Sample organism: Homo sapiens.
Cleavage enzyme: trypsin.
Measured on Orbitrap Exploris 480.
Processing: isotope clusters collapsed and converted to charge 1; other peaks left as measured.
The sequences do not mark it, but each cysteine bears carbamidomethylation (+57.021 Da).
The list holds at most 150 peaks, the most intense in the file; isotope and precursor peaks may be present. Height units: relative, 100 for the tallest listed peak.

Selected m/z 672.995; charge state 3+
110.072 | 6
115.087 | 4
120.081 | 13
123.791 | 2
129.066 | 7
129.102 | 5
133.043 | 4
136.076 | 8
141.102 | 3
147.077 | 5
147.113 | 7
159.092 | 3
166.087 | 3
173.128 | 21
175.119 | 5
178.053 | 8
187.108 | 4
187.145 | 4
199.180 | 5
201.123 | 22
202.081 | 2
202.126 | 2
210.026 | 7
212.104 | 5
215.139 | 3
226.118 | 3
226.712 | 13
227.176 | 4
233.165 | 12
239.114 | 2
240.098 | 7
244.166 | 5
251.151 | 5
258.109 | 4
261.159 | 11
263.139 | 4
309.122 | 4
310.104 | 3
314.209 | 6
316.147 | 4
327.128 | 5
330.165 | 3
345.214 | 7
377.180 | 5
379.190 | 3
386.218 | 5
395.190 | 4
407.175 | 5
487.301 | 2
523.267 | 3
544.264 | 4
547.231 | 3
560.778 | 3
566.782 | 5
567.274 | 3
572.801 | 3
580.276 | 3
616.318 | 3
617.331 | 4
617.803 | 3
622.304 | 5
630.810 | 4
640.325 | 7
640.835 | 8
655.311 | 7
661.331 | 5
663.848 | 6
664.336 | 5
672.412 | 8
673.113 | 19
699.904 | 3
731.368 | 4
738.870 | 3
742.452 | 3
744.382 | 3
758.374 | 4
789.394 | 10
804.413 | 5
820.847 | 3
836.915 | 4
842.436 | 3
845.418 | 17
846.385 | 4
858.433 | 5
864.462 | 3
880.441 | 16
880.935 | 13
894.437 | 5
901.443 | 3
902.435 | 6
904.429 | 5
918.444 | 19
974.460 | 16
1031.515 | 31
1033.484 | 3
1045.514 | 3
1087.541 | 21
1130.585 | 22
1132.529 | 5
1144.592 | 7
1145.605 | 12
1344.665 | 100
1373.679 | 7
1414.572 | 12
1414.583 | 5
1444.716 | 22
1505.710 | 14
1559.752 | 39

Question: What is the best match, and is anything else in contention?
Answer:
#1 EQSLDALQTHYDELQAR (0.99)

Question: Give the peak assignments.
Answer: 1559.752 is y13, 1444.716 is y12, 880.441 is y15(2+), 880.935 is y15(2+) isotope, 136.076 is imm(Y), 1373.679 is y11, 240.098 is b2-H2O, 110.072 is imm(H), 1132.529 is y9, 894.437 is y7, 566.782 is y9(2+), 327.128 is b3-H2O, 175.119 is y1, 731.368 is y6, 258.109 is b2, 630.810 is y10(2+), 836.915 is y14(2+), 487.301 is y4

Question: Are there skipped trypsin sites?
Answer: No missed cleavages.

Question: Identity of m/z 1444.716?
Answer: The annotation at m/z 1444.716 is y12, which stands for the last 12 residues (ALQTHYDELQAR), charge 1+.

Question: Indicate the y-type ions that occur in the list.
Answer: y1, y4, y6, y7, y9, y10, y11, y12, y13, y14 and y15.

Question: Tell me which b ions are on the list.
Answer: b2.